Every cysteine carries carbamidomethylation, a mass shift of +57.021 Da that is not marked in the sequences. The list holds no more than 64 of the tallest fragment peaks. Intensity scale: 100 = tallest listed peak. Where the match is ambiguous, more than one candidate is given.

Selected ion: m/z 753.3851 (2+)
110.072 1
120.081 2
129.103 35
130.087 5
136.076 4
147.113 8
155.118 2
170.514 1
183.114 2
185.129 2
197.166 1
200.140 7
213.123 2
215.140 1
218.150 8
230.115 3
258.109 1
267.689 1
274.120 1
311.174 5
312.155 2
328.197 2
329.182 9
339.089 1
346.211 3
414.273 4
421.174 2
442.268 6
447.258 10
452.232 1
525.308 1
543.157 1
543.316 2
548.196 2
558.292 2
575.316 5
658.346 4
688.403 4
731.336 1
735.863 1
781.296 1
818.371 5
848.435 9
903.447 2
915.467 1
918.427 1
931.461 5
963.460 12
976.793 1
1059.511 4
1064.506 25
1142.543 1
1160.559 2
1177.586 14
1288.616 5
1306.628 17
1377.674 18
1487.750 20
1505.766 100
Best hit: KAELTDCLQTQAK
Certainty: 0.99
Mods: only the fixed ones
Molecular formula: C62H108N18O23S
Monoisotopic mass: 1504.7555 Da
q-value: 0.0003
Order taken from the database: none
Annotation:
129.103: y1-18
130.087: y1-17
147.113: y1
183.114: b2-17
200.140: b2
215.140: int(LT)
218.150: y2
230.115: int(QT)
311.174: b3-18
312.155: b3-17
328.197: y3-18
329.182: b3
346.211: y3
414.273: a4
442.268: b4
447.258: y4
525.308: b5-18
543.316: b5
558.292: y5-17
575.316: y5
658.346: b6
688.403: y6
818.371: b7
848.435: y7
931.461: b8
963.460: y8
1059.511: b9
1064.506: y9
1142.543: b10-18
1160.559: b10
1177.586: y10
1288.616: b11
1306.628: y11
1377.674: y12
1505.766: precursor

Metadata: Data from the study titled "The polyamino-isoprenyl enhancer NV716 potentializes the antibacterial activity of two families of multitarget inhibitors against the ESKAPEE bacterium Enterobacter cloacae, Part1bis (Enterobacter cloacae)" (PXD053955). Biological source: Enterobacter cloacae. The study tests whether the membrane-permeabilizing enhancer NV716 lets oxadiazolone (OX) and cyclipostin/cyclophostin (CyC) inhibitors act on Enterobacter cloacae. It identifies their protein targets by click-chemistry activity-based protein profiling. Cultures were treated with alkyne probes iBPyneOX or CyC32yne plus NV716, or DMSO plus NV716 as the control. Biotin-clicked proteins were enriched on streptavidin and compared by label-free quantification. The proteins had been digested by trypsin. Acquisition was done on Q Exactive Plus. Note that fragments of known charge are reported as if singly charged.